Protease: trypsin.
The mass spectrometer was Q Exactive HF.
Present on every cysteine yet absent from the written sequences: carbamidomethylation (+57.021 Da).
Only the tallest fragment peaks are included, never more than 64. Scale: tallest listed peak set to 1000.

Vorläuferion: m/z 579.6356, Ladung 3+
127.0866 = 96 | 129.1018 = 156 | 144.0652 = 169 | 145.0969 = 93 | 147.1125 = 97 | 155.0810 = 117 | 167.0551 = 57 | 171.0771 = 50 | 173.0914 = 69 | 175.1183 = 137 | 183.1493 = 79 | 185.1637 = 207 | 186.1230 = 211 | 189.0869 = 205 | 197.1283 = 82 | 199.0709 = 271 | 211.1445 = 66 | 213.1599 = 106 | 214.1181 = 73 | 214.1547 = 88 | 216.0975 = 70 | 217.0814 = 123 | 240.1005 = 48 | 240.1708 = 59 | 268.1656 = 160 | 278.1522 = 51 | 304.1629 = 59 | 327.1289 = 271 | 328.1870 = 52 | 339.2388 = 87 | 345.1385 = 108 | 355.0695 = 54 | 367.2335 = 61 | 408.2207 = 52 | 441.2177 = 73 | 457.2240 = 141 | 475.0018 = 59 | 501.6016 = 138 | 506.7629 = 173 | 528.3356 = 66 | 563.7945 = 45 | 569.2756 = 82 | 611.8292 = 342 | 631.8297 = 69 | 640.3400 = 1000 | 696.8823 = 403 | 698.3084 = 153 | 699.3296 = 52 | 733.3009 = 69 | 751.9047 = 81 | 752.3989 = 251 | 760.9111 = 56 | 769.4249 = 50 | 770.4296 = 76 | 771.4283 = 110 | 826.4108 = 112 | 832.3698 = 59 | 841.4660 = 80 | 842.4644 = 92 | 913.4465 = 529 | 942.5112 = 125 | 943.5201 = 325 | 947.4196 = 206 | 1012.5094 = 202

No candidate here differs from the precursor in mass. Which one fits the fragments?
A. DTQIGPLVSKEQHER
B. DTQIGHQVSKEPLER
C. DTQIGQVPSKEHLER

DTQIGPLVSKEQHER, labeled A. How many b and y ions does each candidate match? 16 for A, 9 for B and 8 for C.

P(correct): 99%
Fragment assignments:
127.09 → int GP-CO
155.08 → int GP
175.12 → y1+
183.15 → int PL-CO
185.16 → int LV-CO
189.09 → a2+
199.07 → b2-H2O+
211.14 → int PL
213.16 → int LV
217.08 → b2+
268.17 → int IGP
304.16 → y2+
327.13 → b3-H2O+
345.14 → b3+
367.23 → int GPLV
441.22 → y3+
457.22 → y7++
506.76 → y8++
569.28 → y4+
611.83 → y10++
631.83 → y11-NH3++
640.34 → y11++
696.88 → y12++
698.31 → y5+
751.90 → y13-H2O++
752.40 → y13-NH3++
760.91 → y13++
826.41 → y6+
913.45 → y7+
1012.51 → y8+